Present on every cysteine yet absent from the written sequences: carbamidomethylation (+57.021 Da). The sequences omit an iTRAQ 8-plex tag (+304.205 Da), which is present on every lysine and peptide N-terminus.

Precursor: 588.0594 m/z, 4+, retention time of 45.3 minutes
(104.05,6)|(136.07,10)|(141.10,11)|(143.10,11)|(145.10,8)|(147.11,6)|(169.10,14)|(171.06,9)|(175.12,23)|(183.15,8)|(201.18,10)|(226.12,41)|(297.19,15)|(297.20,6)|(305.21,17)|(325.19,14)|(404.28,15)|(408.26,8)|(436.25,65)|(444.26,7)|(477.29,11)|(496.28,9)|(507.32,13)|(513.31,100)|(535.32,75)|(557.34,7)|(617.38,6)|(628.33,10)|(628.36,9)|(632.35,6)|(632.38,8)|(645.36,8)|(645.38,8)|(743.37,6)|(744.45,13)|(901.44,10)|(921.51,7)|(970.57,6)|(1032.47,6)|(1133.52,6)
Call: MVPIPAGVFTMGTDDPQIR (99%)
Theoretical neutral mass: 2348.2175 Da
Precursor mass error: -3.8 ppm
Bonds covered: 11 of 18
Protein's organism: Mus musculus
Observed mass: 2348.208 Da
Stretches of unproven order: I4-G7, V8-F9, G12-T13, P16-I18
Explained peaks:
ion	m/z
y4	513.31
b2	535.32
b1	436.25
int(PQ)	226.12
y1	175.12
whole tag	305.21
int(PA)	169.10
a2	507.32
int(PA-CO)	141.10
y8	901.44
y5	628.33
y4-NH3	496.28
a1	408.26
b3	632.38
immonium M	104.05
y6	743.37
y9	1032.47
y10	1133.52
b7	970.57

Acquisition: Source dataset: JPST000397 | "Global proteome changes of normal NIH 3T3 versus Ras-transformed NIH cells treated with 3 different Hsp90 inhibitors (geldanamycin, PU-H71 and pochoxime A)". Origin (species): Mus musculus. Experimental condition: material: cultured fibroblast cells; time: 24 h treatment; medium: DMEM with 10% fetal bovine serum; mixed in run: normal NIH-3T3 and Ras-transformed NIH-3T3 cells treated with vehicle (DMSO), geldanamycin, PU-H71 or pochoxime A. Enzymatic digestion was performed using trypsin. The mass spectrometer used for acquisition was TripleTOF 5600.